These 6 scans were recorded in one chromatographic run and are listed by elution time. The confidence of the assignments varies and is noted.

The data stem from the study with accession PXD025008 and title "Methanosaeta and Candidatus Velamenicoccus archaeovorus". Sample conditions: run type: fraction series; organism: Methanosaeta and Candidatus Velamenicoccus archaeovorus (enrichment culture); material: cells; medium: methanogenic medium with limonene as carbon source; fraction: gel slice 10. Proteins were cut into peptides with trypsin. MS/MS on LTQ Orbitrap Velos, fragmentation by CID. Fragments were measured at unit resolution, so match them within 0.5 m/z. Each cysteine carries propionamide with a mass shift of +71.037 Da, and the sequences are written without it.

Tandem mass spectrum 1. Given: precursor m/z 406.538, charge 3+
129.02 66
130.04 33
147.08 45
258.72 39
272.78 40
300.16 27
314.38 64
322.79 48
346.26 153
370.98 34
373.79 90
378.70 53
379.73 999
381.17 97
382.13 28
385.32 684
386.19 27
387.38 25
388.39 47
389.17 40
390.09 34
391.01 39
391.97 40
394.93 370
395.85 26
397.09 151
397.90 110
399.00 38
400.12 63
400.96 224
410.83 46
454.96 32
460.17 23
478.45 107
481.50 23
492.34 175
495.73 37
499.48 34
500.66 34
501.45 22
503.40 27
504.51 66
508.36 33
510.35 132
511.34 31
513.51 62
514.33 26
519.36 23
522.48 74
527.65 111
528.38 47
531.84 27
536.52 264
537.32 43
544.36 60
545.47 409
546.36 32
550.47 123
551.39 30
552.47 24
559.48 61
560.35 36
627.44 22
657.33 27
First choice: KREFM[Oxidation]EYAK
ID confidence: 0.75
Ion assignments:
* 545.47 = y8++
* 536.52 = b8++ or y8-H2O++
* 400.96 = parent-H2O+++
* 397.09 = b3-NH3
* 510.35 = y4
* 527.65 = b8-H2O++ or b8-NH3++
* 381.17 = y3
* 147.08 = y1
* 511.34 = y4 13C
* 382.13 = y3 13C
* 657.33 = y5

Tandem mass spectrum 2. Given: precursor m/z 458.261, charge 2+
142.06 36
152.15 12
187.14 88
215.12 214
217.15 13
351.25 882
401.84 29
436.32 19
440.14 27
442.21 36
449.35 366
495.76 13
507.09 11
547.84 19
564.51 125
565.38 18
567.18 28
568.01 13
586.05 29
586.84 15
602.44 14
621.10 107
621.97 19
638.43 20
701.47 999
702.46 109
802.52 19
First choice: ITPQEISK
ID confidence: 0.70
Ion assignments:
* 701.47 = y6
* 351.25 = y6++
* 449.35 = parent-H2O++
* 215.12 = b2
* 702.46 = y6 13C
* 187.14 = a2
* 401.84 = y7++
* 440.14 = b4

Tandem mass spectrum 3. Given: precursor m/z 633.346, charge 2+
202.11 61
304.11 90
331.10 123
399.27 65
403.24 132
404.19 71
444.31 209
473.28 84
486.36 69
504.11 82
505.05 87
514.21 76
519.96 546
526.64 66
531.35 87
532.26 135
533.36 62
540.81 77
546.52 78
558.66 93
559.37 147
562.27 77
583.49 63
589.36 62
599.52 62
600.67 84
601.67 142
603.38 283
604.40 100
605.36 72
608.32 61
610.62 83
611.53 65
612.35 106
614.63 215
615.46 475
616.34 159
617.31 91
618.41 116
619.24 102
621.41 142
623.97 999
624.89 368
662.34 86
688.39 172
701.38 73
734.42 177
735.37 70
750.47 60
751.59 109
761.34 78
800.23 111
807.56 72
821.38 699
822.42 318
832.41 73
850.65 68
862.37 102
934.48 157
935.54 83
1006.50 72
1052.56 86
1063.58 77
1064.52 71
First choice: unassigned

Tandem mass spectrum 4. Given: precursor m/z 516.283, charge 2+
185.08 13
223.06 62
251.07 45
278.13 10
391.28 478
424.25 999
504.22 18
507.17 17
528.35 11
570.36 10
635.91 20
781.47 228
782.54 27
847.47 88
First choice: IAPFVPEMK
ID confidence: 0.75
Ion assignments:
* 424.25 = y7++
* 847.47 = y7
* 185.08 = b2
* 528.35 = b5
* 278.13 = y2

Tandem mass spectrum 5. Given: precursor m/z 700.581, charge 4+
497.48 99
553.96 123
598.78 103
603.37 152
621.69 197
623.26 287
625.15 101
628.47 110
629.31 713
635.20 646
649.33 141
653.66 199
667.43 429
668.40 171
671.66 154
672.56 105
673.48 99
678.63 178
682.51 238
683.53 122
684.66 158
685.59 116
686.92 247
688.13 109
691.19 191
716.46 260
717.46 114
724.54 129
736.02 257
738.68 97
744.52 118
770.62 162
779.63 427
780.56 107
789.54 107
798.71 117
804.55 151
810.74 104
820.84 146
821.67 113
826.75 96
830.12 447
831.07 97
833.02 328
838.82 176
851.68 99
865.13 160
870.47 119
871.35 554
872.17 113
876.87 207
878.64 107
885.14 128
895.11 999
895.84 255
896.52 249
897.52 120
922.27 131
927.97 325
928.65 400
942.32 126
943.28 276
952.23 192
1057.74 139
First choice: not identified

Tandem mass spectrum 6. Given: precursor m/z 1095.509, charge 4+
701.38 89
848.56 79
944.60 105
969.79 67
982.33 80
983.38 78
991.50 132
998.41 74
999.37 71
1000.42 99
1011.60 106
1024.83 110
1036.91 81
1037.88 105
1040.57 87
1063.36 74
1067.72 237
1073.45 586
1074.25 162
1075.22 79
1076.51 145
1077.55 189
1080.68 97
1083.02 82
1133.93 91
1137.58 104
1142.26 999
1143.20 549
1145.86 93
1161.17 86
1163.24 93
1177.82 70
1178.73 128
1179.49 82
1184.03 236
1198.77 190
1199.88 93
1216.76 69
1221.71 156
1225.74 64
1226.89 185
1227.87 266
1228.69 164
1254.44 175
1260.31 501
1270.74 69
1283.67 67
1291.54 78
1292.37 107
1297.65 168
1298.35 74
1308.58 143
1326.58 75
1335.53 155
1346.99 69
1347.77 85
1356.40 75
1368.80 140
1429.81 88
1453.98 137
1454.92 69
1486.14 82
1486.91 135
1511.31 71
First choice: none found